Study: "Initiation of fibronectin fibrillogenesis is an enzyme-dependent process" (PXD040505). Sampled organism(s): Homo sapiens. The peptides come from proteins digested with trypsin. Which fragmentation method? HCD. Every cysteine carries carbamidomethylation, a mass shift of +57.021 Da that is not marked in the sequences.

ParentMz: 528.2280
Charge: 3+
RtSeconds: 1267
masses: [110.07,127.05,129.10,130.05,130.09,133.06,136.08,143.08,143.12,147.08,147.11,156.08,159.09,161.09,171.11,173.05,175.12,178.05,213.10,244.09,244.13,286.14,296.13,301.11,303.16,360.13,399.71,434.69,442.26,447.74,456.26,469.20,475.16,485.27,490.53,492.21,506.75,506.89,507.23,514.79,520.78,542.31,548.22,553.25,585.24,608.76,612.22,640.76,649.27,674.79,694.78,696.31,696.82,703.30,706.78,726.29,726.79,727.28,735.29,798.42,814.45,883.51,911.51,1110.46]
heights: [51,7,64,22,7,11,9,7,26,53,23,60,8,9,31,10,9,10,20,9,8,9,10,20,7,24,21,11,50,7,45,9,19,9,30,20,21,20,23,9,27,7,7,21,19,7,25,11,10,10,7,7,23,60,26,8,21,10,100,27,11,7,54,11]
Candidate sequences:
1) IGDQWDKQHDM(ox)GH - secure
Formula: C66H95N21O23S; Calculated monoisotopic mass: 1581.6630 Da; Mass error: -0.5 ppm; Cleavages seen: 11 of 12; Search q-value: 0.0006; Source protein: Fibronectin (FN1, P02751); Precursor neutral mass: 1581.662 Da; Stretches of unproven order: K7-Q8
Annotated peaks: 110.07 imm. H | 143.12 a2 | 156.08 y1 | 159.09 imm. W | 171.11 b2 | 213.10 y2 | 286.14 b3 | 296.13 y3-CH4SO | 301.11 int(GDQ) | 360.13 y3 | 434.69 y7++ | 475.16 y4 | 490.53 y12+++ | 492.21 y8++ | 506.89 parent-CH4SO+++ | 507.23 parent-CH4SO+++ isotope | 548.22 y5-CH4SO | 553.25 y9-CH4SO++ | 585.24 y9++ | 612.22 y5 | 640.76 y10-NH3++ | 649.27 y10++ | 674.79 y11-CH4SO++ | 703.30 y12-CH4SO++ | 706.78 y11++ | 726.29 y12-H2O++ | 726.79 y12-NH3++ | 735.29 y12++